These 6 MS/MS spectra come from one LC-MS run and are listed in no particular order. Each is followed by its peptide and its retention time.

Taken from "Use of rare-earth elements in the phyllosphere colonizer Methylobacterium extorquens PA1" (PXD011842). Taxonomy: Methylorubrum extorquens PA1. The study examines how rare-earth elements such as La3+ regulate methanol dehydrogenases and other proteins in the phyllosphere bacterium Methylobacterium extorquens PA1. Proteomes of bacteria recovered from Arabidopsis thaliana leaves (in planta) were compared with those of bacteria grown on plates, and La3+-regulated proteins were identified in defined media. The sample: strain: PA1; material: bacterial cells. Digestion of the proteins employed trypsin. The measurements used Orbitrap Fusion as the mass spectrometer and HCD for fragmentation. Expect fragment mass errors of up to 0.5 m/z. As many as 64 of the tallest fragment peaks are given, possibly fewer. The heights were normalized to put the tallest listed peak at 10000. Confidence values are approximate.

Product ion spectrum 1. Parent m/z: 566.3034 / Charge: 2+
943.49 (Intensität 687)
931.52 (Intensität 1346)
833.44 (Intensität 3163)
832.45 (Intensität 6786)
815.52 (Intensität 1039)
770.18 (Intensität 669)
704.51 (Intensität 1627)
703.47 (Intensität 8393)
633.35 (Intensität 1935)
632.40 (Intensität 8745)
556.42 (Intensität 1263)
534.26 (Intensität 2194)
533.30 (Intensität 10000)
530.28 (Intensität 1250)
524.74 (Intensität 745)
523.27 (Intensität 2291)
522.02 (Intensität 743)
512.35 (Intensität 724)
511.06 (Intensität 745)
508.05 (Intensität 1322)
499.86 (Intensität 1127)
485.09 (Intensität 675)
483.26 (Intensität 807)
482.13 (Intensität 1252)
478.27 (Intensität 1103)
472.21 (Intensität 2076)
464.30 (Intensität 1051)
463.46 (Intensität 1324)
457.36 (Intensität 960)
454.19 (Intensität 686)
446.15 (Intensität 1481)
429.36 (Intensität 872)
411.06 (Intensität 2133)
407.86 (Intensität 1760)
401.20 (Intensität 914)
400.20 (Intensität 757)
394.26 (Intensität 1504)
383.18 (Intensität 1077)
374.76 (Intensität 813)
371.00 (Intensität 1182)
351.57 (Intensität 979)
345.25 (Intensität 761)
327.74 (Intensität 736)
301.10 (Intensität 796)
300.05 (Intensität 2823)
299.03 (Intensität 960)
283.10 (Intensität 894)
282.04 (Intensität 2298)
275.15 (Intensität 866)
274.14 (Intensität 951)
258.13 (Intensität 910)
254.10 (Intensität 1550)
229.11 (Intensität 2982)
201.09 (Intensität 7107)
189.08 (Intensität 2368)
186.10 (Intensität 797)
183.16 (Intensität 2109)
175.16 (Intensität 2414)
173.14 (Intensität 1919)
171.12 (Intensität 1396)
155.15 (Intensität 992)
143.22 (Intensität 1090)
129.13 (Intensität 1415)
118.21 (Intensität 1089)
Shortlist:
* EAVEAVSTAVR 99%
Fragment ions:
943.49 (Intensität 687) ?
931.52 (Intensität 1346) y9
833.44 (Intensität 3163) y8 13C
832.45 (Intensität 6786) y8
815.52 (Intensität 1039) ?
770.18 (Intensität 669) ?
704.51 (Intensität 1627) y7 13C
703.47 (Intensität 8393) y7
633.35 (Intensität 1935) y6 13C
632.40 (Intensität 8745) y6
556.42 (Intensität 1263) ?
534.26 (Intensität 2194) y5 13C
533.30 (Intensität 10000) y5
530.28 (Intensität 1250) ?
524.74 (Intensität 745) ?
523.27 (Intensität 2291) ?
522.02 (Intensität 743) ?
512.35 (Intensität 724) ?
511.06 (Intensität 745) ?
508.05 (Intensität 1322) ?
499.86 (Intensität 1127) ?
485.09 (Intensität 675) ?
483.26 (Intensität 807) ?
482.13 (Intensität 1252) b5-18
478.27 (Intensität 1103) ?
472.21 (Intensität 2076) a5
464.30 (Intensität 1051) ?
463.46 (Intensität 1324) ?
457.36 (Intensität 960) ?
454.19 (Intensität 686) ?
446.15 (Intensität 1481) y4
429.36 (Intensität 872) ?
411.06 (Intensität 2133) ?
407.86 (Intensität 1760) ?
401.20 (Intensität 914) a4
400.20 (Intensität 757) ?
394.26 (Intensität 1504) ?
383.18 (Intensität 1077) ?
374.76 (Intensität 813) ?
371.00 (Intensität 1182) ?
351.57 (Intensität 979) ?
345.25 (Intensität 761) y3
327.74 (Intensität 736) ?
301.10 (Intensität 796) ?
300.05 (Intensität 2823) b3
299.03 (Intensität 960) ?
283.10 (Intensität 894) ?
282.04 (Intensität 2298) ?
275.15 (Intensität 866) ?
274.14 (Intensität 951) y2
258.13 (Intensität 910) ?
254.10 (Intensität 1550) ?
229.11 (Intensität 2982) ?
201.09 (Intensität 7107) b2
189.08 (Intensität 2368) ?
186.10 (Intensität 797) ?
183.16 (Intensität 2109) b2-18
175.16 (Intensität 2414) y1
173.14 (Intensität 1919) a2
171.12 (Intensität 1396) ?
155.15 (Intensität 992) ?
143.22 (Intensität 1090) ?
129.13 (Intensität 1415) ?
118.21 (Intensität 1089) ?
Recorded at 33.9 min

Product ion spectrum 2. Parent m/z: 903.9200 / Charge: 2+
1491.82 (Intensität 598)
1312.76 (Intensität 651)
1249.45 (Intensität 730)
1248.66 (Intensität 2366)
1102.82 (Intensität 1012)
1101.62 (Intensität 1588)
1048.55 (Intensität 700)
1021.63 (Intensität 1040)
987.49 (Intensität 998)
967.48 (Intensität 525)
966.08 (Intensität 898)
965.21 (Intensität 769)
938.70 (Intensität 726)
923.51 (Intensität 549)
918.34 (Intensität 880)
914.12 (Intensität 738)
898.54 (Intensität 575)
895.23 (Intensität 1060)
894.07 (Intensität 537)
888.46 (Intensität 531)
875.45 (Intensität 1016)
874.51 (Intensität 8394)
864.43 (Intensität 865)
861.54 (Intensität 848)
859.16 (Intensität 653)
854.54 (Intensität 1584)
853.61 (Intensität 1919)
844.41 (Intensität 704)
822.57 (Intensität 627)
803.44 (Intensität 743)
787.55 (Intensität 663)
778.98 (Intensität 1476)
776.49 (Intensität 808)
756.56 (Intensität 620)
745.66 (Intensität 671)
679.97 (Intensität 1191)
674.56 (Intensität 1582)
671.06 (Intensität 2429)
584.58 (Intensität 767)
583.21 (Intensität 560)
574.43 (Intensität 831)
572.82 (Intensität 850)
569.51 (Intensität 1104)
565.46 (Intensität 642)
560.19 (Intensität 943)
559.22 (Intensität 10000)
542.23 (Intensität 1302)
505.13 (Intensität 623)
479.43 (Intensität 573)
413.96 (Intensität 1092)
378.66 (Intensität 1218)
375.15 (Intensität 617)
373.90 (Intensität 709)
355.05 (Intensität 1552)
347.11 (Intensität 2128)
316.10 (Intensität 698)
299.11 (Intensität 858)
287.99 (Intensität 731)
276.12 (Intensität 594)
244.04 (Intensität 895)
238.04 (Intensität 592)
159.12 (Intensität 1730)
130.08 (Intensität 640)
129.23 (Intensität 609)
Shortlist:
* WEDQFNLSLDPDTAR 99%
Fragment ions:
1491.82 (Intensität 598) y13
1312.76 (Intensität 651) ?
1249.45 (Intensität 730) ?
1248.66 (Intensität 2366) y11 or b10
1102.82 (Intensität 1012) ?
1101.62 (Intensität 1588) y10
1048.55 (Intensität 700) ?
1021.63 (Intensität 1040) ?
987.49 (Intensität 998) y9
967.48 (Intensität 525) ?
966.08 (Intensität 898) ?
965.21 (Intensität 769) ?
938.70 (Intensität 726) ?
923.51 (Intensität 549) ?
918.34 (Intensität 880) ?
914.12 (Intensität 738) ?
898.54 (Intensität 575) ?
895.23 (Intensität 1060) precursor-18^2
894.07 (Intensität 537) ?
888.46 (Intensität 531) ?
875.45 (Intensität 1016) y8 13C
874.51 (Intensität 8394) y8
864.43 (Intensität 865) ?
861.54 (Intensität 848) ?
859.16 (Intensität 653) ?
854.54 (Intensität 1584) ?
853.61 (Intensität 1919) ?
844.41 (Intensität 704) ?
822.57 (Intensität 627) ?
803.44 (Intensität 743) b6-17
787.55 (Intensität 663) y7
778.98 (Intensität 1476) ?
776.49 (Intensität 808) ?
756.56 (Intensität 620) ?
745.66 (Intensität 671) ?
679.97 (Intensität 1191) y12-18^2
674.56 (Intensität 1582) y6
671.06 (Intensität 2429) ?
584.58 (Intensität 767) ?
583.21 (Intensität 560) ?
574.43 (Intensität 831) ?
572.82 (Intensität 850) ?
569.51 (Intensität 1104) ?
565.46 (Intensität 642) ?
560.19 (Intensität 943) ?
559.22 (Intensität 10000) b4 or y5
542.23 (Intensität 1302) b4-17 or y5-17
505.13 (Intensität 623) ?
479.43 (Intensität 573) ?
413.96 (Intensität 1092) ?
378.66 (Intensität 1218) ?
375.15 (Intensität 617) ?
373.90 (Intensität 709) ?
355.05 (Intensität 1552) ?
347.11 (Intensität 2128) y3
316.10 (Intensität 698) b2
299.11 (Intensität 858) ?
287.99 (Intensität 731) a2
276.12 (Intensität 594) ?
244.04 (Intensität 895) ?
238.04 (Intensität 592) ?
159.12 (Intensität 1730) ?
130.08 (Intensität 640) ?
129.23 (Intensität 609) ?
Recorded at 78.9 min

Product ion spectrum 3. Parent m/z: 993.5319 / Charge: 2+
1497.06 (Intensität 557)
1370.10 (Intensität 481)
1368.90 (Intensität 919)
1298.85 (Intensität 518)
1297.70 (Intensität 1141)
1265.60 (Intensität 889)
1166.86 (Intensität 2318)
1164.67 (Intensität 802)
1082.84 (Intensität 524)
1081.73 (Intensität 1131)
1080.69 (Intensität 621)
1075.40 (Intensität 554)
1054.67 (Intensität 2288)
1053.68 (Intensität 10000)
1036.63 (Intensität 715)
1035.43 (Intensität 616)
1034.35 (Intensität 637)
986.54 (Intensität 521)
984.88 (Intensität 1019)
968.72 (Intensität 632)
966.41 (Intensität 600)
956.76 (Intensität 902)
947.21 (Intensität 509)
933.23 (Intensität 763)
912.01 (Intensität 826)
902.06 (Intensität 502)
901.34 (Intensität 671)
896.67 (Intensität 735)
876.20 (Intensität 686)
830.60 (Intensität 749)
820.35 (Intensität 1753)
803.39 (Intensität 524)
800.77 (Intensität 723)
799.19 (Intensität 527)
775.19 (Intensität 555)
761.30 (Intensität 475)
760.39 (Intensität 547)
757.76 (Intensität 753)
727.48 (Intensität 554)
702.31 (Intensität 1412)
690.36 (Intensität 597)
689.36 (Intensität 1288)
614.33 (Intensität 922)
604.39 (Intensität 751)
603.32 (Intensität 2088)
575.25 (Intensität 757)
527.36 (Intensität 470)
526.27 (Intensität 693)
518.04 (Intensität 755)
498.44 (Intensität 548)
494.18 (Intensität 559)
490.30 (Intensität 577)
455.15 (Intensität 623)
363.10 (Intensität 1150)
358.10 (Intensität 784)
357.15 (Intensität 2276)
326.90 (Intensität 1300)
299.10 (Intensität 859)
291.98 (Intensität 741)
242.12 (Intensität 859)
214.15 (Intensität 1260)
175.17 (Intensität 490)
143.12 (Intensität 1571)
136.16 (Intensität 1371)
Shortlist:
* YYYQAMIPVKDAALLAR 99%
Fragment ions:
1497.06 (Intensität 557) y14
1370.10 (Intensität 481) ?
1368.90 (Intensität 919) y13
1298.85 (Intensität 518) y12 13C
1297.70 (Intensität 1141) y12
1265.60 (Intensität 889) ?
1166.86 (Intensität 2318) y11
1164.67 (Intensität 802) ?
1082.84 (Intensität 524) ?
1081.73 (Intensität 1131) ?
1080.69 (Intensität 621) ?
1075.40 (Intensität 554) ?
1054.67 (Intensität 2288) y10 13C
1053.68 (Intensität 10000) y10
1036.63 (Intensität 715) y10-17
1035.43 (Intensität 616) ?
1034.35 (Intensität 637) ?
986.54 (Intensität 521) ?
984.88 (Intensität 1019) precursor-18^2
968.72 (Intensität 632) ?
966.41 (Intensität 600) ?
956.76 (Intensität 902) y9
947.21 (Intensität 509) ?
933.23 (Intensität 763) ?
912.01 (Intensität 826) y16^2
902.06 (Intensität 502) ?
901.34 (Intensität 671) ?
896.67 (Intensität 735) ?
876.20 (Intensität 686) ?
830.60 (Intensität 749) y15^2
820.35 (Intensität 1753) b6
803.39 (Intensität 524) b6-17
800.77 (Intensität 723) ?
799.19 (Intensität 527) ?
775.19 (Intensität 555) ?
761.30 (Intensität 475) ?
760.39 (Intensität 547) ?
757.76 (Intensität 753) ?
727.48 (Intensität 554) ?
702.31 (Intensität 1412) ?
690.36 (Intensität 597) b5 13C
689.36 (Intensität 1288) b5
614.33 (Intensität 922) y6
604.39 (Intensität 751) ?
603.32 (Intensität 2088) ?
575.25 (Intensität 757) ?
527.36 (Intensität 470) ?
526.27 (Intensität 693) y5-17
518.04 (Intensität 755) ?
498.44 (Intensität 548) ?
494.18 (Intensität 559) ?
490.30 (Intensität 577) b3
455.15 (Intensität 623) ?
363.10 (Intensität 1150) ?
358.10 (Intensität 784) ?
357.15 (Intensität 2276) ?
326.90 (Intensität 1300) b2
299.10 (Intensität 859) a2
291.98 (Intensität 741) ?
242.12 (Intensität 859) ?
214.15 (Intensität 1260) ?
175.17 (Intensität 490) y1
143.12 (Intensität 1571) ?
136.16 (Intensität 1371) ?
Recorded at 73.0 min

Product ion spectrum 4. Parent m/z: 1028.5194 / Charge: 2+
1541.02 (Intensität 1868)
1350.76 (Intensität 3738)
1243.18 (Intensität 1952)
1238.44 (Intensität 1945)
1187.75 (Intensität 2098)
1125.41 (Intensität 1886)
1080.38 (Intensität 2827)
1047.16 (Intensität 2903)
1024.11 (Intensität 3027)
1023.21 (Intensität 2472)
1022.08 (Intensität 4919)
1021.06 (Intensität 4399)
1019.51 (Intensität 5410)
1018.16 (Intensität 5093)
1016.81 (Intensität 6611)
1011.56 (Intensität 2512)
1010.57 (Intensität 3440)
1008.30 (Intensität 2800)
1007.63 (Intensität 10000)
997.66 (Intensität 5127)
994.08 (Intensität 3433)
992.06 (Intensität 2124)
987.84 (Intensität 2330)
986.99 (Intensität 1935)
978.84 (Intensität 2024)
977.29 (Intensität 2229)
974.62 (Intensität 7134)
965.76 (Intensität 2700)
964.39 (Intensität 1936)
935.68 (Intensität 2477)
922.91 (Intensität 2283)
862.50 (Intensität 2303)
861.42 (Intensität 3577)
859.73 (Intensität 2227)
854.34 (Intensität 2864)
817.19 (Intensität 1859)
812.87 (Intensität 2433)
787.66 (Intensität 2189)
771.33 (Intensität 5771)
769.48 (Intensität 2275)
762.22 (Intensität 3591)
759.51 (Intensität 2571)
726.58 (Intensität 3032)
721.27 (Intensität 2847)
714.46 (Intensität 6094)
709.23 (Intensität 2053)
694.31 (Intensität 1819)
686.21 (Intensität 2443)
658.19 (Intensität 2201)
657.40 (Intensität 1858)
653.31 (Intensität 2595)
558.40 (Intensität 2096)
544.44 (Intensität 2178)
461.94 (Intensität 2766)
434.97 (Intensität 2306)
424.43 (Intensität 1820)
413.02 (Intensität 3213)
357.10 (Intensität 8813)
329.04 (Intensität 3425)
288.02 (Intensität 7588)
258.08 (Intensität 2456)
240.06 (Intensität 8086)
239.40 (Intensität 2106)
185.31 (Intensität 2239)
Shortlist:
* TWFASIYNVLFGEAQGPR 99%
Fragment ions:
1541.02 (Intensität 1868) ?
1350.76 (Intensität 3738) y12
1243.18 (Intensität 1952) ?
1238.44 (Intensität 1945) ?
1187.75 (Intensität 2098) y11
1125.41 (Intensität 1886) ?
1080.38 (Intensität 2827) ?
1047.16 (Intensität 2903) ?
1024.11 (Intensität 3027) ?
1023.21 (Intensität 2472) ?
1022.08 (Intensität 4919) ?
1021.06 (Intensität 4399) ?
1019.51 (Intensität 5410) precursor-18^2
1018.16 (Intensität 5093) ?
1016.81 (Intensität 6611) ?
1011.56 (Intensität 2512) ?
1010.57 (Intensität 3440) ?
1008.30 (Intensität 2800) ?
1007.63 (Intensität 10000) ?
997.66 (Intensität 5127) ?
994.08 (Intensität 3433) ?
992.06 (Intensität 2124) ?
987.84 (Intensität 2330) ?
986.99 (Intensität 1935) ?
978.84 (Intensität 2024) ?
977.29 (Intensität 2229) ?
974.62 (Intensität 7134) y9
965.76 (Intensität 2700) ?
964.39 (Intensität 1936) ?
935.68 (Intensität 2477) ?
922.91 (Intensität 2283) ?
862.50 (Intensität 2303) y8 13C
861.42 (Intensität 3577) y8
859.73 (Intensität 2227) ?
854.34 (Intensität 2864) ?
817.19 (Intensität 1859) ?
812.87 (Intensität 2433) ?
787.66 (Intensität 2189) ?
771.33 (Intensität 5771) ?
769.48 (Intensität 2275) ?
762.22 (Intensität 3591) ?
759.51 (Intensität 2571) ?
726.58 (Intensität 3032) ?
721.27 (Intensität 2847) ?
714.46 (Intensität 6094) y7
709.23 (Intensität 2053) ?
694.31 (Intensität 1819) ?
686.21 (Intensität 2443) ?
658.19 (Intensität 2201) ?
657.40 (Intensität 1858) y6
653.31 (Intensität 2595) ?
558.40 (Intensität 2096) ?
544.44 (Intensität 2178) ?
461.94 (Intensität 2766) ?
434.97 (Intensität 2306) ?
424.43 (Intensität 1820) ?
413.02 (Intensität 3213) ?
357.10 (Intensität 8813) ?
329.04 (Intensität 3425) y3
288.02 (Intensität 7588) b2
258.08 (Intensität 2456) ?
240.06 (Intensität 8086) ?
239.40 (Intensität 2106) ?
185.31 (Intensität 2239) ?
Recorded at 108.6 min

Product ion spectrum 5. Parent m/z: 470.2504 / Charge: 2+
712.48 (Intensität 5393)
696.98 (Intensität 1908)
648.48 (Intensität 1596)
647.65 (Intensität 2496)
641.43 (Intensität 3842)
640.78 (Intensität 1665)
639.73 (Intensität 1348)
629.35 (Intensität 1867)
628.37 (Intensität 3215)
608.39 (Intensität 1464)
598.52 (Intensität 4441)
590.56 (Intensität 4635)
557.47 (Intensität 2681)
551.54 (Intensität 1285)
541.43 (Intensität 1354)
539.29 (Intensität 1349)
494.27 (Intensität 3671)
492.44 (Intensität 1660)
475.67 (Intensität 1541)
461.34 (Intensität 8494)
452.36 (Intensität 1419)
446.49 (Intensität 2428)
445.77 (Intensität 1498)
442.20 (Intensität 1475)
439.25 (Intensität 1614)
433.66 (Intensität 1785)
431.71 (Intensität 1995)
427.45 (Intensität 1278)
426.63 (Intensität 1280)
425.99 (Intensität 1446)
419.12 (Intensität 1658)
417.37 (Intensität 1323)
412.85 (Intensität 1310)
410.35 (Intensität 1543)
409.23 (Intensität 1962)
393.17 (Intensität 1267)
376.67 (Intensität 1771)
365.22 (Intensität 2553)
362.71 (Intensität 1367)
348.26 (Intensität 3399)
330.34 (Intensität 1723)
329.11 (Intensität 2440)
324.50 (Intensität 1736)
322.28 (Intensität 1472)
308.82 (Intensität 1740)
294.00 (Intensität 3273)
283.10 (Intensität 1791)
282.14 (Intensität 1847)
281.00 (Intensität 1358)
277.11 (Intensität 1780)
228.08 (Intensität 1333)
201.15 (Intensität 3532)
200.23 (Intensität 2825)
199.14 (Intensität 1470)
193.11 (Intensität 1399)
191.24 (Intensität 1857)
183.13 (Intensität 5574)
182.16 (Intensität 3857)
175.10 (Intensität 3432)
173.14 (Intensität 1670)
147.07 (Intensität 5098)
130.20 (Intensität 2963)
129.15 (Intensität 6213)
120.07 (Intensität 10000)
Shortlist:
* QVAFEAFK 99%
Fragment ions:
712.48 (Intensität 5393) y6
696.98 (Intensität 1908) ?
648.48 (Intensität 1596) ?
647.65 (Intensität 2496) ?
641.43 (Intensität 3842) y5
640.78 (Intensität 1665) ?
639.73 (Intensität 1348) ?
629.35 (Intensität 1867) ?
628.37 (Intensität 3215) ?
608.39 (Intensität 1464) ?
598.52 (Intensität 4441) ?
590.56 (Intensität 4635) ?
557.47 (Intensität 2681) ?
551.54 (Intensität 1285) ?
541.43 (Intensität 1354) ?
539.29 (Intensität 1349) ?
494.27 (Intensität 3671) y4
492.44 (Intensität 1660) ?
475.67 (Intensität 1541) ?
461.34 (Intensität 8494) precursor-18^2
452.36 (Intensität 1419) ?
446.49 (Intensität 2428) ?
445.77 (Intensität 1498) ?
442.20 (Intensität 1475) ?
439.25 (Intensität 1614) ?
433.66 (Intensität 1785) ?
431.71 (Intensität 1995) ?
427.45 (Intensität 1278) ?
426.63 (Intensität 1280) ?
425.99 (Intensität 1446) ?
419.12 (Intensität 1658) ?
417.37 (Intensität 1323) ?
412.85 (Intensität 1310) ?
410.35 (Intensität 1543) ?
409.23 (Intensität 1962) ?
393.17 (Intensität 1267) ?
376.67 (Intensität 1771) ?
365.22 (Intensität 2553) y3
362.71 (Intensität 1367) ?
348.26 (Intensität 3399) ?
330.34 (Intensität 1723) ?
329.11 (Intensität 2440) ?
324.50 (Intensität 1736) ?
322.28 (Intensität 1472) ?
308.82 (Intensität 1740) ?
294.00 (Intensität 3273) y2
283.10 (Intensität 1791) ?
282.14 (Intensität 1847) b3-17
281.00 (Intensität 1358) ?
277.11 (Intensität 1780) ?
228.08 (Intensität 1333) b2
201.15 (Intensität 3532) ?
200.23 (Intensität 2825) a2
199.14 (Intensität 1470) ?
193.11 (Intensität 1399) ?
191.24 (Intensität 1857) ?
183.13 (Intensität 5574) ?
182.16 (Intensität 3857) ?
175.10 (Intensität 3432) ?
173.14 (Intensität 1670) ?
147.07 (Intensität 5098) y1
130.20 (Intensität 2963) ?
129.15 (Intensität 6213) y1-18
120.07 (Intensität 10000) immonium F
Recorded at 48.2 min

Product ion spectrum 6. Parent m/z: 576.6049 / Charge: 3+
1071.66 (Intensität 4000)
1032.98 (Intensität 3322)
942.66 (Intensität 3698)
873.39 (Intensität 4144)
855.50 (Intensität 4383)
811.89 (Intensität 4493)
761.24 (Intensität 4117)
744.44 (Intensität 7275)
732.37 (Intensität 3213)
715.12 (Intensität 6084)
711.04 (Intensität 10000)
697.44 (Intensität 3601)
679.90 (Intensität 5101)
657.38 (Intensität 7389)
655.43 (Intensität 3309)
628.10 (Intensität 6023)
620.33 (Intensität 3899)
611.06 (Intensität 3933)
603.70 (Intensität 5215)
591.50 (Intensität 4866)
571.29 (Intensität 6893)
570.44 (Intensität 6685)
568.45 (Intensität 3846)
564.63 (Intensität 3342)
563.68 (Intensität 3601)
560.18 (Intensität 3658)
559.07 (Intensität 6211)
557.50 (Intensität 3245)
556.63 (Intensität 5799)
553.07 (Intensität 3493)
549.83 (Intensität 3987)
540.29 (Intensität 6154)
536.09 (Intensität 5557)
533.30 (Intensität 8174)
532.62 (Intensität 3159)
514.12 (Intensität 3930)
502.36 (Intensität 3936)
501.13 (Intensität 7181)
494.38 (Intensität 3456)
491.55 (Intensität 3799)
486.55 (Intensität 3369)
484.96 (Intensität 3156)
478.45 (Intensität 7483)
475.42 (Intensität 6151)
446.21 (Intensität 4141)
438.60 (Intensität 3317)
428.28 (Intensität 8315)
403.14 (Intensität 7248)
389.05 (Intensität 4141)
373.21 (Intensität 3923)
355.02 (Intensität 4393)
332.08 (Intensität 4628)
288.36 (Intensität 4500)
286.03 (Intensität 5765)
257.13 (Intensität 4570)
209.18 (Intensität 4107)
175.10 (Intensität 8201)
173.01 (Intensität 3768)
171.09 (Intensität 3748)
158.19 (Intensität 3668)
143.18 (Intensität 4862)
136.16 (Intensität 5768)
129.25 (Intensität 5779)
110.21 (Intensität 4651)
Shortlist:
* HAVEGYSESLDHEVR 99%
Fragment ions:
1071.66 (Intensität 4000) y9
1032.98 (Intensität 3322) ?
942.66 (Intensität 3698) ?
873.39 (Intensität 4144) b8
855.50 (Intensität 4383) y7
811.89 (Intensität 4493) ?
761.24 (Intensität 4117) ?
744.44 (Intensität 7275) b7
732.37 (Intensität 3213) ?
715.12 (Intensität 6084) ?
711.04 (Intensität 10000) y12^2
697.44 (Intensität 3601) ?
679.90 (Intensität 5101) ?
657.38 (Intensität 7389) b6
655.43 (Intensität 3309) y5
628.10 (Intensität 6023) ?
620.33 (Intensität 3899) ?
611.06 (Intensität 3933) ?
603.70 (Intensität 5215) ?
591.50 (Intensität 4866) ?
571.29 (Intensität 6893) ?
570.44 (Intensität 6685) ?
568.45 (Intensität 3846) ?
564.63 (Intensität 3342) ?
563.68 (Intensität 3601) ?
560.18 (Intensität 3658) ?
559.07 (Intensität 6211) ?
557.50 (Intensität 3245) ?
556.63 (Intensität 5799) ?
553.07 (Intensität 3493) ?
549.83 (Intensität 3987) ?
540.29 (Intensität 6154) y4
536.09 (Intensität 5557) ?
533.30 (Intensität 8174) ?
532.62 (Intensität 3159) ?
514.12 (Intensität 3930) ?
502.36 (Intensität 3936) ?
501.13 (Intensität 7181) ?
494.38 (Intensität 3456) b5
491.55 (Intensität 3799) ?
486.55 (Intensität 3369) ?
484.96 (Intensität 3156) ?
478.45 (Intensität 7483) ?
475.42 (Intensität 6151) ?
446.21 (Intensität 4141) ?
438.60 (Intensität 3317) ?
428.28 (Intensität 8315) y7^2
403.14 (Intensität 7248) y3
389.05 (Intensität 4141) ?
373.21 (Intensität 3923) ?
355.02 (Intensität 4393) ?
332.08 (Intensität 4628) ?
288.36 (Intensität 4500) ?
286.03 (Intensität 5765) ?
257.13 (Intensität 4570) ?
209.18 (Intensität 4107) b2
175.10 (Intensität 8201) y1
173.01 (Intensität 3768) ?
171.09 (Intensität 3748) ?
158.19 (Intensität 3668) ?
143.18 (Intensität 4862) ?
136.16 (Intensität 5768) immonium Y
129.25 (Intensität 5779) ?
110.21 (Intensität 4651) immonium H
Recorded at 28.3 min